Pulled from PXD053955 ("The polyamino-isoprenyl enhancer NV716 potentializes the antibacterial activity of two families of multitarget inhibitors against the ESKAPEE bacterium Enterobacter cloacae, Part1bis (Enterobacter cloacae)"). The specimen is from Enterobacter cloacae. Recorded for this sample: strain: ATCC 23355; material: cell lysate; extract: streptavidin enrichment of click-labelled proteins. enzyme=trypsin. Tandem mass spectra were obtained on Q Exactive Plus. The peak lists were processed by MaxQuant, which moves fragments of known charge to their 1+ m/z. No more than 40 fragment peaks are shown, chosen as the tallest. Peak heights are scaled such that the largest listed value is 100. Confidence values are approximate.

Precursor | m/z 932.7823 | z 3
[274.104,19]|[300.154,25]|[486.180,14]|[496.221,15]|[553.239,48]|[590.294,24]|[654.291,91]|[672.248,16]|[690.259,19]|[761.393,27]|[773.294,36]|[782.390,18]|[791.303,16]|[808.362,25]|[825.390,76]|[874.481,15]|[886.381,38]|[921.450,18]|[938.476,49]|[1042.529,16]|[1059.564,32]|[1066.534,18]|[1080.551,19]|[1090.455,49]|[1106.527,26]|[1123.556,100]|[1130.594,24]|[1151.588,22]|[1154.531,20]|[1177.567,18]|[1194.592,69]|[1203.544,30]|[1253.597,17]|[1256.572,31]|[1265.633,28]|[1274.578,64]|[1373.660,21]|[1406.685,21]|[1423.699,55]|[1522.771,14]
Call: SGETEDATIADLAVGTAAGQIK(carb)TGSM(ox)SR
ID confidence: 0.90
Runners-up: -
Formula: C112H190N34O47S | Theoretical neutral mass: 2795.3243 Da | Precursor mass error: +0.3 ppm | Matched intensity: 91% | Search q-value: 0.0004 | Precursor neutral mass: 2795.325 Da
Identified fragments: 496.22 is y4+, 553.24 is y5+, 654.29 is y6+, 825.39 is y7+, 938.48 is y8+, 1066.53 is y9+, 1123.56 is y10+, 1194.59 is y11+, 1265.63 is y12+, 1423.70 is y14+, 1522.77 is y15+, 274.10 is b3+, 690.26 is b7+, 791.30 is b8+, 1090.46 is b11+, 1203.54 is b12+, 1274.58 is b13+, 590.29 is y6-CH4SO+, 761.39 is y7-CH4SO+, 808.36 is y7-NH3+, 874.48 is y8-CH4SO+, 921.45 is y8-NH3+, 1059.56 is y10-CH4SO+, 1106.53 is y10-NH3+, 1130.59 is y11-CH4SO+, 1177.57 is y11-NH3+, 1406.69 is y14-NH3+, 1080.55 is y22-H2O++, 486.18 is b5-H2O+, 672.25 is b7-H2O+, 773.29 is b8-H2O+, 886.38 is b9-H2O+, 1256.57 is b13-H2O+, 300.15 is int IAD